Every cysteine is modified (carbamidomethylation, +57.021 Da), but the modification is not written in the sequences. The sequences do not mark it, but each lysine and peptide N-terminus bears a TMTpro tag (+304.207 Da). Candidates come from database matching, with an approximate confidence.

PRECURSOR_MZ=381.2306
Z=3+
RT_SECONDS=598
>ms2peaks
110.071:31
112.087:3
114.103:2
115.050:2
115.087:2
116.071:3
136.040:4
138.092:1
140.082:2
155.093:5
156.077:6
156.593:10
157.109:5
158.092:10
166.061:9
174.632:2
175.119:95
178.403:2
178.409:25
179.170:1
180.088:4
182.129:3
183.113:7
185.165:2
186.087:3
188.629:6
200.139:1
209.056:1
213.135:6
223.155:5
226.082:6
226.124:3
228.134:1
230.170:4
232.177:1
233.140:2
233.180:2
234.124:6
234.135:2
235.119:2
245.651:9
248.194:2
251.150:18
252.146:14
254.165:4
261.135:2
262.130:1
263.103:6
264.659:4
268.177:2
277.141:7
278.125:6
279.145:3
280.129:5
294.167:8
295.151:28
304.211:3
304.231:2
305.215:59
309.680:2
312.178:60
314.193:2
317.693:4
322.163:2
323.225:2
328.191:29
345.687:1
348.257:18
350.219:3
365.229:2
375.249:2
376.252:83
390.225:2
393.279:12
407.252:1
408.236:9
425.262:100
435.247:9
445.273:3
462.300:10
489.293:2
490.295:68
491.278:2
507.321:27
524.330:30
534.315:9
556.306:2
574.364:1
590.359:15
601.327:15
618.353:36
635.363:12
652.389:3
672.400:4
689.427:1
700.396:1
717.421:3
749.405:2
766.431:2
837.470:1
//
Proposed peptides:
1. ANQVIHR (almost certain, 99%)
Theoretical neutral mass: 1140.6688 Da | Mass error: +1.0 ppm | Matched intensity: 71% | Protein match: Serine/threonine-protein kinase PAK 2 (PAK2, Q13177) | Position in protein: 361-367 | Precursor neutral mass: 1140.670 Da | Peptide ends: one end was not made by the enzyme | Stretches of unproven order: none
Ions assigned:
* 110.07 = imm H
* 112.09 = imm R-NH3
* 156.59 = y2^2
* 157.11 = y1-H2O
* 158.09 = y1-NH3
* 175.12 = y1
* 200.14 = internal QV-CO
* 213.14 = y3^2
* 223.16 = internal IH-CO
* 228.13 = internal QV
* 251.15 = internal IH
* 294.17 = y2-H2O
* 295.15 = y2-NH3
* 305.22 = cleaved tag
* 312.18 = y2
* 348.26 = a1
* 350.22 = internal VIH
* 376.25 = b1
* 407.25 = y3-H2O
* 408.24 = y3-NH3
* 425.26 = y3
* 462.30 = a2
* 490.30 = b2
* 524.33 = y4
* 590.36 = a3
* 601.33 = b3-NH3
* 618.35 = b3
* 635.36 = y5-NH3
* 652.39 = y5
* 689.43 = a4
* 700.40 = b4-NH3
* 717.42 = b4
* 749.41 = y6-NH3
* 766.43 = y6

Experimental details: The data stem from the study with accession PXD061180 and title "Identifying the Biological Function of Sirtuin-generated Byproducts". Sample from Homo sapiens. Digestion of the proteins employed trypsin. How were the spectra acquired? On Orbitrap Fusion Lumos, using HCD.